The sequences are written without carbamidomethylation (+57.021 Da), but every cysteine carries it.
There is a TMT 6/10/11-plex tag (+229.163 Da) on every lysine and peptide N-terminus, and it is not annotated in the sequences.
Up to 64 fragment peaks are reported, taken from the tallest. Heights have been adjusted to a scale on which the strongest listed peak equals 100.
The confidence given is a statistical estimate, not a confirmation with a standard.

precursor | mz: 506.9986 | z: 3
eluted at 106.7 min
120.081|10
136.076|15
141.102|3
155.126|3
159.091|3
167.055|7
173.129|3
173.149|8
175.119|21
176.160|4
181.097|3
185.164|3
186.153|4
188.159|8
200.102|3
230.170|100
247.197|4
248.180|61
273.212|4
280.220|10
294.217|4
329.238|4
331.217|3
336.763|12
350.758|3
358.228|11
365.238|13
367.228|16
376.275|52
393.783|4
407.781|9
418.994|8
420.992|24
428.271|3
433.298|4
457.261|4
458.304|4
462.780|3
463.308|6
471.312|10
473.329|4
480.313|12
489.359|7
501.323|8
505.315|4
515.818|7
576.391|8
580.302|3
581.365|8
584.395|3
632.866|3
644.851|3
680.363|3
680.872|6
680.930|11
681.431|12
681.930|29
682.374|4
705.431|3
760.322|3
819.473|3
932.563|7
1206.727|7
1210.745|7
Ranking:
- KLNESLK	90%
- KLNEISK	10%
Different peptides fit this precursor.
Chemical formula: C60[13C]12H126N13[15N]3O18; Theoretical neutral mass: 1517.9750 Da; Mass error: -0.7 ppm; Matched intensity: 33%; Backbone bonds with an ion: 6 of 6; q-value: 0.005; From protein: Protein CIP2A (CIP2A, Q8TCG1); Position in protein: 764-770; Protein's organism: Homo sapiens; Measured neutral mass: 1517.974 Da
Annotated peaks (best match): 230.170 intact tag; 376.275 y1+; 407.781 b3++; 576.391 y3+; 501.323 p-NH3+++; 515.818 b5++; 932.563 y6+; 489.359 y2+; 294.217 b1++; 705.431 y4+; 819.473 y5+; 350.758 b2++

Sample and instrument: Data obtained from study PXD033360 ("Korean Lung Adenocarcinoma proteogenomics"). The biological source of the sample is Homo sapiens. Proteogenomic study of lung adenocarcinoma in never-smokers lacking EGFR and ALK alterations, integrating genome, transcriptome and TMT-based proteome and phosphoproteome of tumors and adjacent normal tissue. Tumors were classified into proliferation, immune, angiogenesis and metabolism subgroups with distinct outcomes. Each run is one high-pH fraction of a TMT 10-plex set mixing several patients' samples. Sample details: material: lung tissue; clinical group: never-smoker lung adenocarcinoma without EGFR or ALK alteration; extract: tryptic peptides, high-pH reversed-phase fraction, global proteome; fraction: 19. Digestion of the proteins employed trypsin. Spectra from Q Exactive, fragmentation method HCD.